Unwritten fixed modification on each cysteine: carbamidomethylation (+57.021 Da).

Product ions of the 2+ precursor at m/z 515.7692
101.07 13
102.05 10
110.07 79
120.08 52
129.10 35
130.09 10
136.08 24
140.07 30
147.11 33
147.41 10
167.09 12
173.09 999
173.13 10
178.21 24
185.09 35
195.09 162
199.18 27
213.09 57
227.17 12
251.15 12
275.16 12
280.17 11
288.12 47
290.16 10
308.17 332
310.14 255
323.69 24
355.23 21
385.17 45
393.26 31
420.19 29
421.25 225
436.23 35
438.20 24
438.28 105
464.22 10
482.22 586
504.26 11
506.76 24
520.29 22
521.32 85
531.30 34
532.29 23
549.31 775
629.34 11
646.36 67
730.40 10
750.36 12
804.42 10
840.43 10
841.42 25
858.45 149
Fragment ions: 101.07 [immonium Q]; 110.07 [immonium H]; 167.09 [a2]; 173.09 [y2]; 185.09 [internal-PD-CO]; 195.09 [b2]; 199.18 [internal-LL-CO]; 213.09 [internal-PD]; 227.17 [internal-LL]; 251.15 [internal-HL]; 275.16 [b5++]; 280.17 [a3]; 288.12 [y3]; 290.16 [b3-H2O]; 308.17 [b3]; 310.14 [internal-PPD]; 323.69 [b6++]; 355.23 [internal-LLQ]; 385.17 [y4]; 393.26 [a4]; 421.25 [b4]; 438.20 [internal-QPPD]; 464.22 [y5-H2O]; 482.22 [y5]; 506.76 [precursor-H2O++]; 521.32 [a5]; 531.30 [b5-H2O]; 532.29 [b5-NH3]; 549.31 [b5]; 629.34 [b6-NH3]; 646.36 [b6]; 840.43 [b8-H2O]; 841.42 [b8-NH3]; 858.45 [b8]
Peptide matches:
1) GHLLQPPDPG (secure)
Elemental formula: C46H71N13O14
Theoretical neutral mass: 1029.5243 Da
Precursor mass error: -0.5 ppm
Intensity explained: 90%
Backbone bonds with an ion: 7 of 9
Precursor neutral mass: 1029.524 Da
Cleavage: one end was not made by the enzyme

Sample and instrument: Instrument: Orbitrap Fusion ETD (fragmentation by HCD). Sample: chemically synthesised peptides.